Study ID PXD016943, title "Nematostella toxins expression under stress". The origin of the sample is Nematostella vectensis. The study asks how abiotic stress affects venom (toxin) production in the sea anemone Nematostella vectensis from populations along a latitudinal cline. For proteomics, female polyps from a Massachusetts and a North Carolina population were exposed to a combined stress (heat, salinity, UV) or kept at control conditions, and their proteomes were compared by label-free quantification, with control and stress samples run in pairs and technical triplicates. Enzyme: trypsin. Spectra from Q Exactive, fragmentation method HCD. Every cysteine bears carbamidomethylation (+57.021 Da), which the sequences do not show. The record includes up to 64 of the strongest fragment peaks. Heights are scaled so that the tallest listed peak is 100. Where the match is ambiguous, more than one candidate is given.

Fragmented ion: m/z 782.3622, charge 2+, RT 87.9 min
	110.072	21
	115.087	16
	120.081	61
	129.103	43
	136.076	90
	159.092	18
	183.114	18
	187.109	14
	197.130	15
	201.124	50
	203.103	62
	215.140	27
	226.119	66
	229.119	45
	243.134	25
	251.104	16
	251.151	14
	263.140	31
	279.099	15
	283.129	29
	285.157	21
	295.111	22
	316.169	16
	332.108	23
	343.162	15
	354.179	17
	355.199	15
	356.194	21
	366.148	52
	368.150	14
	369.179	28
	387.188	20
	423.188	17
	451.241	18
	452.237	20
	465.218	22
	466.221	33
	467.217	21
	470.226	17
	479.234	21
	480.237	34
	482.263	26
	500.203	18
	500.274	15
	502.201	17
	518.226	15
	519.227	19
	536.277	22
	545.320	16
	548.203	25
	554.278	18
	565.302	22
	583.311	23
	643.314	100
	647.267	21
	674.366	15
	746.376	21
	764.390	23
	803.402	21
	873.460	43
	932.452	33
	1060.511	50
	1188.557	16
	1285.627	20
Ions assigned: 545.32 -> y4, 674.37 -> y5 +E, 803.40 -> y6 +E, 932.45 -> y7 +E, 1060.51 -> y8 +Q, 1188.56 -> y9 +Q, 1285.63 -> y10 +P, 643.31 -> y10^2, 279.10 -> b2 +YD, 251.10 -> a2, 354.18 -> PQQ internal, 136.08 -> immonium Y, 159.09 -> immonium W
Peptide matches:
* YDPQQEEEARIW (99%)
Chemical formula: C69H98N18O24
Monoisotopic mass: 1562.7001 Da
Precursor mass error: +6.2 ppm
Explained intensity: 25%
Cleavages seen: 7 of 11
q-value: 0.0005
Protein: Myophilin-like protein (NEMVEDRAFT_v1g203298, A7RWR1)
Neutral mass: 1562.710 Da